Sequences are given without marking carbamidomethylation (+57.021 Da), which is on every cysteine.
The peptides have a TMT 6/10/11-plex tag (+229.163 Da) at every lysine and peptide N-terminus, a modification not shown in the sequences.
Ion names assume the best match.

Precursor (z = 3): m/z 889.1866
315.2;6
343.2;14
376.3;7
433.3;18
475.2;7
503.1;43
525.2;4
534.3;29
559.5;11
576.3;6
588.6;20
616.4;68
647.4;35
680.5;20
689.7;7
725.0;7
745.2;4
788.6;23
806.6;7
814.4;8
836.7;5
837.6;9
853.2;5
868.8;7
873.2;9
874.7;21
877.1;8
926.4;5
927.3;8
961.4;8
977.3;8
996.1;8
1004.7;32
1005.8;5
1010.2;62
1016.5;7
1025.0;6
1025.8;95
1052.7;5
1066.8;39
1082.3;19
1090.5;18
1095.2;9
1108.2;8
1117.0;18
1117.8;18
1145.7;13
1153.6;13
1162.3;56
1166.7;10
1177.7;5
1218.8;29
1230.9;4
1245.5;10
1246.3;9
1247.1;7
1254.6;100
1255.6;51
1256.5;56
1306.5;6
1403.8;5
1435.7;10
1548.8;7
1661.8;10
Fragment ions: 376.3 = y1; 433.3 = y2; 534.3 = y3; 647.4 = y4; 1004.7 = y5; 1117.8 = y6; 559.5 = y6++; 1230.9 = y7; 680.5 = y8++; 745.2 = y9++; 788.6 = y10++; 853.2 = y11++; 926.4 = y12++; 977.3 = y13++; 1025.8 = y14++; 1082.3 = y15++; 1162.3 = y16++; 343.2 = b1; 814.4 = b5; 961.4 = b6; 1090.5 = b7; 1177.7 = b8; 1306.5 = b9; 1435.7 = b10; 1548.8 = b11; 1661.8 = b12; 1010.2 = b13++; 1066.8 = b14++; 1117.0 = b15++; 1145.7 = b16++; 1016.5 = y14-H2O++; 1108.2 = b15-H2O++; 315.2 = a1; 475.2 = a2; 503.1 = y5++ or b2; 616.4 = b3 or y7++; 1153.6 = y16-NH3++ or y16-H2O++; 1005.8 = y5 M+1
Candidate: ICLPTFESEELIKLTGK
Match confidence: 0.99
Alternative assignments: -
Calculated monoisotopic mass: 2664.5381 Da
Mass error: -0.0 ppm
Matched intensity: 64%
Backbone bonds with an ion: 16 of 16
Protein: Branched-chain-amino-acid aminotransferase, mitochondrial (BAT1, P38891)
Location: 125-141
Protein's organism: Saccharomyces cerevisiae
Neutral mass: 2664.538 Da
Order not fixed by the main ion series: none

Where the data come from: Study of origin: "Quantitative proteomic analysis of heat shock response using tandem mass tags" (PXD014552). Derived from Saccharomyces cerevisiae. Conditions of this sample: run type: fraction series; method: TMT 2-plex, multinotch SPS-MS3, Orbitrap Fusion; fraction: super-fraction 3. Expect fragment mass errors of up to 0.5 m/z.